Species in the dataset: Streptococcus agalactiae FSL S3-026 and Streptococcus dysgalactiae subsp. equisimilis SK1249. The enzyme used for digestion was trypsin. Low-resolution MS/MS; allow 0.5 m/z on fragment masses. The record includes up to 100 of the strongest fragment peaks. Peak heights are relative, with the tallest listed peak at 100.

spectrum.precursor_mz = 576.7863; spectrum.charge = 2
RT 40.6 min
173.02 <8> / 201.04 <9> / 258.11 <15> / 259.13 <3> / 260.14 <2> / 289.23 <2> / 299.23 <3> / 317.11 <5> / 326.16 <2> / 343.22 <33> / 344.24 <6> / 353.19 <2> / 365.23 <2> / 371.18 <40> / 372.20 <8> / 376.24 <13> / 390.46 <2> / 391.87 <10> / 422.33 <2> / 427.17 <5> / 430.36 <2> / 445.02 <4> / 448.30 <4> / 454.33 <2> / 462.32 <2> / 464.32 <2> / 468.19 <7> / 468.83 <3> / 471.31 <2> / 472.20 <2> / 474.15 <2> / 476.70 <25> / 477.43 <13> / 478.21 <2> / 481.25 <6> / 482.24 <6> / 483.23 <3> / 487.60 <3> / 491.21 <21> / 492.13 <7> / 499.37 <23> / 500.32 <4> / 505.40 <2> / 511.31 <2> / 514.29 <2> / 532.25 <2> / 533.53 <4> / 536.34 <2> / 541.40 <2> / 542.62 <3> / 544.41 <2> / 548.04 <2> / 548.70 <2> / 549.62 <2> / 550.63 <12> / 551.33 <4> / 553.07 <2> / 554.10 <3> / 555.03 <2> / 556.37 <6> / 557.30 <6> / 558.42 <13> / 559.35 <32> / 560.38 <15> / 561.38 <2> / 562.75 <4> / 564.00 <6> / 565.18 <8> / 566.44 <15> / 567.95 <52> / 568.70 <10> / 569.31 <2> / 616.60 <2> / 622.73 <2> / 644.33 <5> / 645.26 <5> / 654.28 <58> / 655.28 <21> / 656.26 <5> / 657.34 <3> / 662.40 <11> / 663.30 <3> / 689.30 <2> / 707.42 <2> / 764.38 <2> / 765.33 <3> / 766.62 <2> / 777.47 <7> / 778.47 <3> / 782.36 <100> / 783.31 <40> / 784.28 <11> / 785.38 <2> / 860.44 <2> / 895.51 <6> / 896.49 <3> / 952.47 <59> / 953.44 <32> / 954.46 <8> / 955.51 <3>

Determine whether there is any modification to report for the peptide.
No, there is none to report.

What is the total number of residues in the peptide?
Peptide length = 10 residues.

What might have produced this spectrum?
SLGIQYDSNR
Posterior probability: 0.99

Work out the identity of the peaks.
* 201.04 = b2+
* 258.11 = b3+
* 289.23 = y2+
* 343.22 = a4+
* 371.18 = b4+
* 372.20 = b4+ 13C
* 376.24 = y3+
* 391.87 = y6++
* 471.31 = a5+
* 474.15 = y4-NH3+
* 476.70 = y8++
* 481.25 = b5-H2O+
* 482.24 = b5-NH3+
* 483.23 = b5-NH3+ 13C
* 491.21 = y4+
* 492.13 = y4+ 13C
* 499.37 = b5+
* 500.32 = b5+ 13C
* 567.95 = parent-H2O++
* 644.33 = b6-H2O+
* 645.26 = b6-NH3+
* 654.28 = y5+
* 655.28 = y5+ 13C
* 662.40 = b6+
* 663.30 = b6+ 13C
* 765.33 = y6-NH3+
* 777.47 = b7+
* 778.47 = b7+ 13C
* 782.36 = y6+
* 783.31 = y6+ 13C
* 895.51 = y7+
* 896.49 = y7+ 13C
* 952.47 = y8+
* 953.44 = y8+ 13C

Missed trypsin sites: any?
Count: 0.

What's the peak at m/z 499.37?
The identity of the m/z 499.37 peak is b5+: the first 5 residues (SLGIQ), charge 1+.